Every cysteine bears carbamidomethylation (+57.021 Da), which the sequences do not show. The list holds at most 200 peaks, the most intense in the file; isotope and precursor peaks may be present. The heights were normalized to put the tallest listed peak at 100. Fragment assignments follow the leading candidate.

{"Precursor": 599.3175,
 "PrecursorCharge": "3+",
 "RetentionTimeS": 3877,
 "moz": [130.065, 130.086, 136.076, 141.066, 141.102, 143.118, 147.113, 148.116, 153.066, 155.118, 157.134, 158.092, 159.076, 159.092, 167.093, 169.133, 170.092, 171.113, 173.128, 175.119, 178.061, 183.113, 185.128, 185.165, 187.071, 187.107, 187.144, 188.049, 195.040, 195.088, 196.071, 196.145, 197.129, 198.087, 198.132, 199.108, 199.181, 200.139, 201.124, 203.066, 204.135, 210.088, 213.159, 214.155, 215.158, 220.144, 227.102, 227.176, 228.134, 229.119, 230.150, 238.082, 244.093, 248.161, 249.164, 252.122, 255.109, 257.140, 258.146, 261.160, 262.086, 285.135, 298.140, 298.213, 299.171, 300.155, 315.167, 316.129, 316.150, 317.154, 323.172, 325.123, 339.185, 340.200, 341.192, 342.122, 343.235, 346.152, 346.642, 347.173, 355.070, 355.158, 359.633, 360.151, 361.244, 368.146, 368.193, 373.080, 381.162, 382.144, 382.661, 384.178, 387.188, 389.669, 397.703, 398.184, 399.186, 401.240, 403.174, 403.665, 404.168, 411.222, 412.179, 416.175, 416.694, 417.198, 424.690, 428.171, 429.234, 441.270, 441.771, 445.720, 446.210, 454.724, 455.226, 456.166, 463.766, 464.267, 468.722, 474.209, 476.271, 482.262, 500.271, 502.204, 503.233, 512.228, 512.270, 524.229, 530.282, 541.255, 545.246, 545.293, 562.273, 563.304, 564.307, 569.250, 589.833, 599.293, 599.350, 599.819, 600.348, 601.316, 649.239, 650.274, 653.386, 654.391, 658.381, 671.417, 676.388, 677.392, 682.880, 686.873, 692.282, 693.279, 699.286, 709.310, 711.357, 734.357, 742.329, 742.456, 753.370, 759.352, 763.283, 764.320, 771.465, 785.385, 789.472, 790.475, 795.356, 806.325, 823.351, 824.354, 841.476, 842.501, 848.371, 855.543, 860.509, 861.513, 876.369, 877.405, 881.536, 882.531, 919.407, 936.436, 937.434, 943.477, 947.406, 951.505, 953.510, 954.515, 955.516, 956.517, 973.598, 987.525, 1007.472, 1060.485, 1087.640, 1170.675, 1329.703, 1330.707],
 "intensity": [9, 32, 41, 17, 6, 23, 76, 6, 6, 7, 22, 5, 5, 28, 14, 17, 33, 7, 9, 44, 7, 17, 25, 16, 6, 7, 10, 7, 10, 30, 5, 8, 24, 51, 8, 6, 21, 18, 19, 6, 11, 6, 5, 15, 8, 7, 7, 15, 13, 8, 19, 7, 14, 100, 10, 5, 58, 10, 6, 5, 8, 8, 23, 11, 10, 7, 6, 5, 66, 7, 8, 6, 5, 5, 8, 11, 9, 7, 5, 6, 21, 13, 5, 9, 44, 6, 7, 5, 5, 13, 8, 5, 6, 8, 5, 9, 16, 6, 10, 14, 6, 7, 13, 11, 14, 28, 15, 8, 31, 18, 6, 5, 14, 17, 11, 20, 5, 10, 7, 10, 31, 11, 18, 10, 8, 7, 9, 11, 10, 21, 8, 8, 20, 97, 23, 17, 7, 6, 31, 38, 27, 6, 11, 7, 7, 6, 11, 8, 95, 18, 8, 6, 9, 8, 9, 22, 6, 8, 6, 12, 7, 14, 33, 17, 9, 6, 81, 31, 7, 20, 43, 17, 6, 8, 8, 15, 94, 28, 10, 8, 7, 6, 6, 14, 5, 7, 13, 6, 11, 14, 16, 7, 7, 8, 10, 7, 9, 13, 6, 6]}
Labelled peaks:
130.086 y(1)-17
147.113 y(1)
148.116 y(1) 13C
196.071 b(2)-18
228.134 int(GGL)
230.150 y(2)-18
248.161 y(2)
249.164 y(2) 13C
298.140 int(LSD-18)
298.213 int(IAL)
299.171 int(NIA)
316.150 int(LSD)
317.154 int(LSD) 13C
343.235 y(3)-18
346.152 b(7)-18(2+)
346.642 b(7)-17(2+)
355.158 b(7)(2+)
361.244 y(3)
403.174 b(8)-18(2+)
403.665 b(8)-17(2+)
404.168 b(8)-17(2+) 13C
412.179 b(8)(2+)
417.198 int(SDLT)
429.234 int(LLSD)
468.722 b(9)(2+)
476.271 y(4)
545.293 y(5)-18
563.304 y(5)
564.307 y(5) 13C
658.381 y(6)-18
676.388 y(6)
677.392 y(6) 13C
692.282 b(7)-17
709.310 b(7)
771.465 y(7)-18
789.472 y(7)
790.475 y(7) 13C
795.356 a(8)
806.325 b(8)-17
823.351 b(8)
824.354 b(8) 13C
842.501 y(8)-18
860.509 y(8)
861.513 y(8) 13C
919.407 b(9)-17
936.436 b(9)
937.434 b(9) 13C
973.598 y(9)
1007.472 b(10)
1087.640 y(10)
Putative peptide: (+42.01)-NGGLGHMNIALLSDLTK, very strong, 99%
Modified residues: acetylation on the N-terminus; Precursor mass error: +0.5 ppm; Explained intensity: 42%; Bond coverage: 10 of 16; Protein: Thioredoxin-dependent peroxide reductase, mitochondrial (PRDX3, P30048); Residues: 150-166; Observed mass: 1794.931 Da; Order taken from the database: N1-M7

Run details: The sample was taken from Homo sapiens. Experimental condition: clinical group: histologically normal; time: fetal; material: heart; extract: SDS-PAGE gel protein fractionation; method: gel fractionation, LTQ Orbitrap Velos; fraction: 21. Digestion: trypsin. How were the ions fragmented? By HCD.